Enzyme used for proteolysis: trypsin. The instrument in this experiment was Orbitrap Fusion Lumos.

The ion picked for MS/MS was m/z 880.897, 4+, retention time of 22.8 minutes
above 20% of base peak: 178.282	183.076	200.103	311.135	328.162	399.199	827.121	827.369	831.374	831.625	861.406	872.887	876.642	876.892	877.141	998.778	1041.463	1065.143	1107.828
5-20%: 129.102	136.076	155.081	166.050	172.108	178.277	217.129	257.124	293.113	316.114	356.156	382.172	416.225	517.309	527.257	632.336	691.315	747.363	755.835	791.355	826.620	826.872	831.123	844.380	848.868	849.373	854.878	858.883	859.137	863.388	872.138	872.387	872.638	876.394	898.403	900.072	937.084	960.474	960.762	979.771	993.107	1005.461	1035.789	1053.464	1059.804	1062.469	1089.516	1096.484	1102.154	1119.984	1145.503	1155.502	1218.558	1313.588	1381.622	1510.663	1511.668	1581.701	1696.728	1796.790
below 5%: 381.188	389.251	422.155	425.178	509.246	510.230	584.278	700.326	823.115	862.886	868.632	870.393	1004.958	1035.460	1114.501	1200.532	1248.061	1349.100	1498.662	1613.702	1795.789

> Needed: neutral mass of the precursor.
3519.559 Da, found by subtracting 1.00728 from the m/z and multiplying the difference by 4.

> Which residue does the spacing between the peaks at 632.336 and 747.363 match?
It works out to 115.027, which fits aspartate (D) (residue mass 115.027).

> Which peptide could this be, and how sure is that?
- AQQAQGGANAEGKADDNVVDAEYEEVNDDQNKK: confident, 99%

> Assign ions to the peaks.
y1-H2O at 129.102, immonium Y at 136.076, a2 at 172.108, b2-NH3 at 183.076, b2 at 200.103, internal QQ at 257.124, internal EY at 293.113, b3-NH3 at 311.135, internal DAE at 316.114, b3 at 328.162, b4-H2O at 381.188, b4-NH3 at 382.172, y3 at 389.251, b4 at 399.199, internal EYE at 422.155, b5-H2O at 509.246, b5-NH3 at 510.230, y4 at 517.309, b5 at 527.257, b6 at 584.278, y5 at 632.336, y11^2 at 691.315, y6 at 747.363, y12^2 at 755.835, y13^2 at 791.355, y31^4 at 831.123, y31^4 isotope at 831.374, y31^4 2nd isotope at 831.625, y7-NH3 at 844.380, y14^2 at 848.868, y14^2 isotope at 849.373, b18-NH3^2 at 854.878, y7 at 861.406, b18^2 at 863.388, parent-H2O^4 at 876.394, parent-NH3^4 at 876.642, parent-NH3^4 isotope at 876.892, parent-NH3^4 2nd isotope at 877.141, y15^2 at 898.403, y25^3 at 937.084, y8 at 960.474, y26^3 at 960.762, y27^3 at 979.771, y28^3 at 998.778, y17^2 at 1004.958, y17^2 isotope at 1005.461, y29^3 at 1041.463, y18-H2O^2 at 1053.464, y18^2 at 1062.469, y30^3 at 1065.143, y9 at 1089.516, y31^3 at 1107.828, y19^2 at 1119.984, y20^2 at 1155.502, y10 at 1218.558, y22^2 at 1248.061, y11 at 1381.622, y12 at 1510.663, y12 isotope at 1511.668, y13 at 1581.701, y14 at 1696.728, y15 at 1795.789, y15 isotope at 1796.790